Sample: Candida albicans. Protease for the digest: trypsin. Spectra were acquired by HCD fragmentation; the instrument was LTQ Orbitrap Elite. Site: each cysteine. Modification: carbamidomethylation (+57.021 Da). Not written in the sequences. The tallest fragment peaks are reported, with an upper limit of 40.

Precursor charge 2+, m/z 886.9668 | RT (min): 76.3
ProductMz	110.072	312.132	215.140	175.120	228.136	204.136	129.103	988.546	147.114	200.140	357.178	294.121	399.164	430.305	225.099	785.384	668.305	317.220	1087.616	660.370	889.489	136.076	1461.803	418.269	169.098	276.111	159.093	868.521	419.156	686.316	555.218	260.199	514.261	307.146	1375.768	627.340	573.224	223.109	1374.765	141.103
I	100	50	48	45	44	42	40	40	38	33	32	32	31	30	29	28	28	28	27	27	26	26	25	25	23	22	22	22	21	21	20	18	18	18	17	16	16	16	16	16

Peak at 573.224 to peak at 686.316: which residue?
The gap equals 113.092 and corresponds to leucine or isoleucine (L/I), which has a residue mass of 113.084.

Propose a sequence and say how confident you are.
SSHSSSLVSQLNQTLGK (confident)

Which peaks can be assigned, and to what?
110.072 imm H, 312.132 b3, 215.140 int(TL), 228.136 int(LN), 204.136 y2, 129.103 y1-H2O, 988.546 y9, 147.114 y1, 200.140 int(LN-CO), 294.121 b3-H2O, 399.164 b4, 225.099 int(SH), 785.384 b8, 668.305 b7-H2O, 317.220 y3, 1087.616 y10, 660.370 y6, 1461.803 y14, 418.269 y4, 686.316 b7, 555.218 b6-H2O, 1375.768 y13 isotope, 573.224 b6, 1374.765 y13

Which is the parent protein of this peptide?
Adenylate kinase isoenzyme 6 homolog HBR1 (HBR1, Q8TG40), residues 23 to 39.

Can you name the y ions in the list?
y1, y2, y3, y4, y6, y9, y10, y13 and y14.

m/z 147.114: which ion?
Peak m/z 147.114 -> y1: the last residue (K), charge 1+.